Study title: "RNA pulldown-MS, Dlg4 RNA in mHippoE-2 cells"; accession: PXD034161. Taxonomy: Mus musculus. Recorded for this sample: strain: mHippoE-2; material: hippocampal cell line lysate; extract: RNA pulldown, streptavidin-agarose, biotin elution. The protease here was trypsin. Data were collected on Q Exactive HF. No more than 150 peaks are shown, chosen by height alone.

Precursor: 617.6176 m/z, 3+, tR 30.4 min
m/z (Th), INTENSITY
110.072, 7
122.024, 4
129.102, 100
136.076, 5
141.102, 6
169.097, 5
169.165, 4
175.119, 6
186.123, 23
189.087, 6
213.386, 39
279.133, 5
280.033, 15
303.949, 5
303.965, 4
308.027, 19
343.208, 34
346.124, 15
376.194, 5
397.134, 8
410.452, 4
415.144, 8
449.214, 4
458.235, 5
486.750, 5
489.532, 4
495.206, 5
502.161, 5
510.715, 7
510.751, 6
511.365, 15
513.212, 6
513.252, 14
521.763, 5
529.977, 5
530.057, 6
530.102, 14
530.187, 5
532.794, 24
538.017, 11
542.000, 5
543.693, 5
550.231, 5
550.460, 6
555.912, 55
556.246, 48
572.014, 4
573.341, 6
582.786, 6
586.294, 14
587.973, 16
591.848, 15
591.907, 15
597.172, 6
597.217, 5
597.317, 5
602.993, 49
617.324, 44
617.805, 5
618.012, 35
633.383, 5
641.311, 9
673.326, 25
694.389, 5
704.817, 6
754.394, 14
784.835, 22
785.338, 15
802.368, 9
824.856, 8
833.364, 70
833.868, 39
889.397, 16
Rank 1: GKPC(+57.02)EDHC(+57.02)ILQHSNR [almost certain]
Modified residues: carbamidomethylation on C4 and carbamidomethylation on C8 | Theoretical neutral mass: 1849.8312 Da | Precursor error: -0.1 ppm | Matched intensity: 33% | Bond coverage: 9 of 14 | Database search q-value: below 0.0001 | Protein: Protein Abitram (Abitram, Q80ZQ9) | Residues: 42-56 | Species: Mus musculus
Fragment matches: 175.119 (y1), 376.194 (y3), 513.252 (y4), 641.311 (y5), 754.394 (y6), 582.786 (y9++), 704.817 (y11++), 784.835 (y12++), 833.364 (y13++), 555.912 (y13+++), 186.123 (b2), 824.856 (y13-NH3++), 169.097 (b2-NH3), 502.161 (internal PC(+57.02)ED), 110.072 (Imm-H), 556.246 (y13+++ iso1), 785.338 (y12++ iso1), 833.868 (y13++ iso1)